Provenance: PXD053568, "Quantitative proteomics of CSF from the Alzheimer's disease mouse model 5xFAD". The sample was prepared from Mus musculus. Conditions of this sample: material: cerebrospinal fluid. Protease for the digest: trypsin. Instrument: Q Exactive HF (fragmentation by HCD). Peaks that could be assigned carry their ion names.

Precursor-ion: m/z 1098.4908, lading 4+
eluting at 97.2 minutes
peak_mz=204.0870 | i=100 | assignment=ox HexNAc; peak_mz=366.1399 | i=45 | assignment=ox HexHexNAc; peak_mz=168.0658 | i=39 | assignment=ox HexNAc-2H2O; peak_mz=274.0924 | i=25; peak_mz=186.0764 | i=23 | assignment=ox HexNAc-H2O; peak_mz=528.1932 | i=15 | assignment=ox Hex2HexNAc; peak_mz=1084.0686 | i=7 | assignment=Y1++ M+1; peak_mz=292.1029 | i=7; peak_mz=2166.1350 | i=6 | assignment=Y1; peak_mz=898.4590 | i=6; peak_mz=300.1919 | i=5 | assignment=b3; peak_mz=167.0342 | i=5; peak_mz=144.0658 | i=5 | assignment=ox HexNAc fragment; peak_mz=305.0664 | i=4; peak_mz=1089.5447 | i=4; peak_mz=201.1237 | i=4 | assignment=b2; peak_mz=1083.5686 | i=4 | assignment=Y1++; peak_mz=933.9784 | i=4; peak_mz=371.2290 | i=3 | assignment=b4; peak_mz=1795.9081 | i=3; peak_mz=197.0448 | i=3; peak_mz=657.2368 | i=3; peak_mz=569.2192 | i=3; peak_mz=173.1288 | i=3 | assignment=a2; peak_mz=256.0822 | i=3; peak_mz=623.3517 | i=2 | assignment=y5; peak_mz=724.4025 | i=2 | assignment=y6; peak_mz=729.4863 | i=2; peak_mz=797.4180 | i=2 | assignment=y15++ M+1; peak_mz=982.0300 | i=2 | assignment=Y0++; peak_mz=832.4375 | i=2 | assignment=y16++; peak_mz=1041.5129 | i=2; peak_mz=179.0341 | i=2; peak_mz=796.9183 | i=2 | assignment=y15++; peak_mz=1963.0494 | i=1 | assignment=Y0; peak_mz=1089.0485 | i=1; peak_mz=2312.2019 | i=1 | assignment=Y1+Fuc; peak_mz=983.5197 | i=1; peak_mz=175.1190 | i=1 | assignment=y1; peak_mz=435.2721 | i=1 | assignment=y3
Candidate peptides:
  TVVAPSTEGGLNLTSTFLR carrying about 2426 Da of N-glycan of unsettled composition, taking the precursor as the M+2 isotope peak (90%)